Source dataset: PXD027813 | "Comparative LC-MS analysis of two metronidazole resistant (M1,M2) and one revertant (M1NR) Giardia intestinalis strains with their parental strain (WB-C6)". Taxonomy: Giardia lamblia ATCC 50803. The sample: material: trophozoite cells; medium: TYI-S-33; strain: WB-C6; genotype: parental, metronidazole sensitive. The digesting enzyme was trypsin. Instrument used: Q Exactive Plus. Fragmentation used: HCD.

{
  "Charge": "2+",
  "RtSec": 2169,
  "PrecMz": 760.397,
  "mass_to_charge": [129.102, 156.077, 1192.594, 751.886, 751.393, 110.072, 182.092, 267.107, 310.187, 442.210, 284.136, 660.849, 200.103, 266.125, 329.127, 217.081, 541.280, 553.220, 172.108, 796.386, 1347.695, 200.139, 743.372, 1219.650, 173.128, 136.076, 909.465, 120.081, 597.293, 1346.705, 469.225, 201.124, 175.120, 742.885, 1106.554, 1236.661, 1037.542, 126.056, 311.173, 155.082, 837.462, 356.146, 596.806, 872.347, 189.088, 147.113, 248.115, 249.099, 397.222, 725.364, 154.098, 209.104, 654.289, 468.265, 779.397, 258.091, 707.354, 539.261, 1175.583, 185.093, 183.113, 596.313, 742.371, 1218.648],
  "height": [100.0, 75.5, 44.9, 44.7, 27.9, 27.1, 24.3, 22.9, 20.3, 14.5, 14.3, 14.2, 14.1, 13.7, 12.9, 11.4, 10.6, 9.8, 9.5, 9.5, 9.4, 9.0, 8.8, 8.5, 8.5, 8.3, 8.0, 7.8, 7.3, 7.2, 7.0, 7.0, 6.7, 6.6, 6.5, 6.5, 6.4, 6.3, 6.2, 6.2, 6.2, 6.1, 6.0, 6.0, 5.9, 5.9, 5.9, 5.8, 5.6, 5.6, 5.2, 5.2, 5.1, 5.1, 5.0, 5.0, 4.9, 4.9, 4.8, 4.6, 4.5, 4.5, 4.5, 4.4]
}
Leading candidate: QAKPEEIQQAIQH [secure]
Modified residues: none
Explained intensity: 57%
Bonds covered: 7 of 12
Neutral mass: 1518.779 Da
Assignments: 110.072 [imm H], 156.077 [y1], 172.108 [a2], 182.092 [b2-H2O], 200.103 [b2], 200.139 [internal AK], 266.125 [y2-H2O], 267.107 [y2-NH3], 284.136 [y2], 310.187 [b3-H2O], 311.173 [b3-NH3], 356.146 [internal PEE], 397.222 [y3], 596.313 [y5], 596.806 [y10++], 597.293 [internal PEEIQ], 660.849 [y11++], 707.354 [y6-NH3], 751.393 [parent-H2O++], 751.886 [parent-NH3++], 779.397 [b7-NH3], 837.462 [y7], 1106.554 [b10-NH3], 1175.583 [y10-NH3], 1192.594 [y10], 1218.648 [b11-H2O], 1236.661 [b11], 1346.705 [b12-H2O], 1347.695 [b12-NH3]